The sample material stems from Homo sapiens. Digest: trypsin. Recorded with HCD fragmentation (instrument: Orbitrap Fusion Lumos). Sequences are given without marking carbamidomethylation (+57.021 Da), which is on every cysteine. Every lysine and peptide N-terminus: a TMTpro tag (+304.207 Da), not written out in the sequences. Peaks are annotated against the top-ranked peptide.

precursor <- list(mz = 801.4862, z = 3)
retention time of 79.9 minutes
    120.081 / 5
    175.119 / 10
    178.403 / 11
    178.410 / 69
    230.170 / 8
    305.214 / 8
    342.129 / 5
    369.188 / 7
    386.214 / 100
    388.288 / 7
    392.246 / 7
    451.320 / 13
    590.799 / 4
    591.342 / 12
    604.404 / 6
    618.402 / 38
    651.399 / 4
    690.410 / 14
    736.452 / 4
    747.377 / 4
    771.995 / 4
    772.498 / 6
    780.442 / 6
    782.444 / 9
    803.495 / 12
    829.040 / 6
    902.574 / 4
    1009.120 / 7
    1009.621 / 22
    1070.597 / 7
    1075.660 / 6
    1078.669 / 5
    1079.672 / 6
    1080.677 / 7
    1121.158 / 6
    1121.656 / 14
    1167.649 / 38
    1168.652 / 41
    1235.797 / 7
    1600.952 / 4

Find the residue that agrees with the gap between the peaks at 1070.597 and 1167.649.
The gap amounts to 97.052; the matching residue is proline (P) at residue mass 97.053.

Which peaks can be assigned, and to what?
- 120.081: imm(F)
- 175.119: y1+
- 305.214: whole tag
- 369.188: y3-NH3+
- 386.214: y3+
- 392.246: b1+
- 591.342: b3+
- 618.402: b6++
- 690.410: b4+
- 747.377: y6+
- 771.995: b9++
- 772.498: b9++ isotope
- 803.495: b5+
- 1009.120: b13++
- 1070.597: y9+
- 1167.649: y10+
- 1168.652: y10+ isotope
- 1235.797: b6+

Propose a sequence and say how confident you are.
SAQVIKPPLIFVDPNR, 0.99

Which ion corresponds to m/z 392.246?
The ion b1+ gives the peak at m/z 392.246; it corresponds to the first residue (S), charge 1+.

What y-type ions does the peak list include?
y1, y3, y6, y9 and y10.